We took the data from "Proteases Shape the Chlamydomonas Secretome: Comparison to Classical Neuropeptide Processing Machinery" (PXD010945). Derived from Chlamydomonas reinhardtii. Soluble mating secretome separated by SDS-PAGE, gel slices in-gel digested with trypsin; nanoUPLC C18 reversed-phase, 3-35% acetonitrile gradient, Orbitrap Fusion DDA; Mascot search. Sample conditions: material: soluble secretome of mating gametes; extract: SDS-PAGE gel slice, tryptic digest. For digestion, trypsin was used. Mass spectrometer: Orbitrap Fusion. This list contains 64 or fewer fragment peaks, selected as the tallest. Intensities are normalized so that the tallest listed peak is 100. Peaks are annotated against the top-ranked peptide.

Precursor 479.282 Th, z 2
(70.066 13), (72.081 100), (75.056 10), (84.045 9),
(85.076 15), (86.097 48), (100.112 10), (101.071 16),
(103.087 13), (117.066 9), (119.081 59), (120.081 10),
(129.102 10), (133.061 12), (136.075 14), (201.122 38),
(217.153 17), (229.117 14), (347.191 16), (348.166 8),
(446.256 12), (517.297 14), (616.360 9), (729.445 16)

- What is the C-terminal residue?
  Lysine (K)

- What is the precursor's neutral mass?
  956.549 Da = 2 × (m/z − 1.00728).

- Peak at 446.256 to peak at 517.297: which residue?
  The spacing comes out at 71.041. That corresponds to alanine (A), residue mass 71.037.

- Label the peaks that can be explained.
  72.081,imm V
84.045,imm E-H2O
86.097,imm L/I
129.102,y1-H2O
201.122,a2
229.117,b2
347.191,y3
446.256,y4
517.297,y5
616.360,y6
729.445,y7

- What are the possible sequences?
  VELVAVAEK
Probability: 0.99
Also possible: none close

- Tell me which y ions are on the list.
  y3, y4, y5, y6 and y7.

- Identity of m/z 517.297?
  The signal at m/z 517.297 corresponds to y5, namely the last 5 residues (AVAEK), charge 1+.

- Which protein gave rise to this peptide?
  EF-hand domain-containing protein (CHLRE_12g527450v5, A8J5D7), residues 153 to 161.

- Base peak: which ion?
  That peak, m/z 72.081, is imm V: the immonium ion of valine.